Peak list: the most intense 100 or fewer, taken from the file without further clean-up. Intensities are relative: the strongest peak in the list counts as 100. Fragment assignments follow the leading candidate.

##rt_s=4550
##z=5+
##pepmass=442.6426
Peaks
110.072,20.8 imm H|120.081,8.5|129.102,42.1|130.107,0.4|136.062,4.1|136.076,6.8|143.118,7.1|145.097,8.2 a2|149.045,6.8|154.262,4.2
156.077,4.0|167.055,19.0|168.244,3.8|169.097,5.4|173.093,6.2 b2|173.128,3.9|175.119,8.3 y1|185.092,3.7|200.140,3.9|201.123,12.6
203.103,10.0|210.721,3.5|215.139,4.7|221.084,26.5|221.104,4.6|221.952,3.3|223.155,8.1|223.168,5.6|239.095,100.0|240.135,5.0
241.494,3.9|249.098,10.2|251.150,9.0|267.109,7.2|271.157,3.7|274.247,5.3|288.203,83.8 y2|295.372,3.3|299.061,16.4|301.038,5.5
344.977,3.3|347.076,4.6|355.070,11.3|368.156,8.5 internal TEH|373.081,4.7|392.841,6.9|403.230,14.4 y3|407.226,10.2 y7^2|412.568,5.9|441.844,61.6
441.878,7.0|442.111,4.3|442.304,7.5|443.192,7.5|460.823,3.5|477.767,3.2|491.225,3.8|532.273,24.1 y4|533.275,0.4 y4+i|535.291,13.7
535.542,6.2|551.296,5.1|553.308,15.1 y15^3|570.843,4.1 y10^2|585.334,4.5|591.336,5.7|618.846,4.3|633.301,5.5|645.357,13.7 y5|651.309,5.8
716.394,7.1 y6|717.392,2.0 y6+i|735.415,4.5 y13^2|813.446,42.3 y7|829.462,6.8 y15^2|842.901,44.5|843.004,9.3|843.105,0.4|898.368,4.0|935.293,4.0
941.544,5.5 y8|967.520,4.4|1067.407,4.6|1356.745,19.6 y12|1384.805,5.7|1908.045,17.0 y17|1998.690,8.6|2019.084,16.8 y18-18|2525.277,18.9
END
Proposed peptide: ATEHLSTLSEKAKPALEDLR
Probability correct: 0.99
Mods: none
Chemical formula: C95H161N27O33
Calculated monoisotopic mass: 2208.1750 Da
Explained intensity: 34%
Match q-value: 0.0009
Protein: Apolipoprotein A-I (APOA1, P02647)
Residues: 220-239
Protein's organism: Homo sapiens

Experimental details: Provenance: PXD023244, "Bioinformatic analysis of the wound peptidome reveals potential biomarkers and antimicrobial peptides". Sample from Homo sapiens. The study characterizes the low molecular weight peptidome of human wound fluids (sterile acute drainage fluid after mastectomy, and dressing fluid from non-infected and infected facial skin graft wounds) to find biomarkers and antimicrobial peptides. Sample details: material: wound fluid; method: Q Exactive HF-X, label free, data-dependent acquisition. No protease was used to prepare these peptides.